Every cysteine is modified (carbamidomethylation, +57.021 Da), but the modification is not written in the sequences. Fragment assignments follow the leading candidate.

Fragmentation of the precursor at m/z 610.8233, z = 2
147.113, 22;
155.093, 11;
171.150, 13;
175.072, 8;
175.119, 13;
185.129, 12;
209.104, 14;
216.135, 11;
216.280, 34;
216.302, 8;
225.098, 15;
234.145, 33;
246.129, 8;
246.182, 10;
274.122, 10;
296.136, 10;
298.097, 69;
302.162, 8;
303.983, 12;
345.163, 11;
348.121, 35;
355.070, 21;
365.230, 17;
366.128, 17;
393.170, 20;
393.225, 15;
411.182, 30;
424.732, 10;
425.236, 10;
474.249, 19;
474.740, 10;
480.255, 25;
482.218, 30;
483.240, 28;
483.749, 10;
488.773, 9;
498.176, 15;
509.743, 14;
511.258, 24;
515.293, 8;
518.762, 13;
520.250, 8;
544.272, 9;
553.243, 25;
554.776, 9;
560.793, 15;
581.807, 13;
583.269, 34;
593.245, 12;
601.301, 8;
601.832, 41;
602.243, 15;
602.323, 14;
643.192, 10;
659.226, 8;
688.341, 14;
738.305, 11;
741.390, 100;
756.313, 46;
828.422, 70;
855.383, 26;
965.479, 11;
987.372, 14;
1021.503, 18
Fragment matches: y1 (175.119) | y5 (515.293) | y7 (741.390) | y8 (828.422) | y9 (965.479) | y9²⁺ (483.240) | y10²⁺ (518.762) | b2 (185.129) | b4 (393.225) | b5 (480.255) | b7-H2O (688.341) | a4 (365.230) | internal AHS (296.136)
Proposed peptide: LAAHSPEATAPR
P(correct): 0.99
PTMs: none
Monoisotopic mass: 1219.6309 Da
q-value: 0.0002
Protein: Tankyrase 1 binding protein 1 (TNKS1BP1, A0A3Q1N4H7)
Position in protein: 1517-1528
Organism: Bos taurus
Precursor neutral mass: 1219.632 Da
Order not shown by the fragments: L1-A2, P6-E7, A8-P11

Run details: Material from Bos taurus was analysed. Experimental condition: material: testes parenchyma. Protein cleavage by trypsin. The peptide ions were fragmented by HCD; the mass spectrometer was Q Exactive.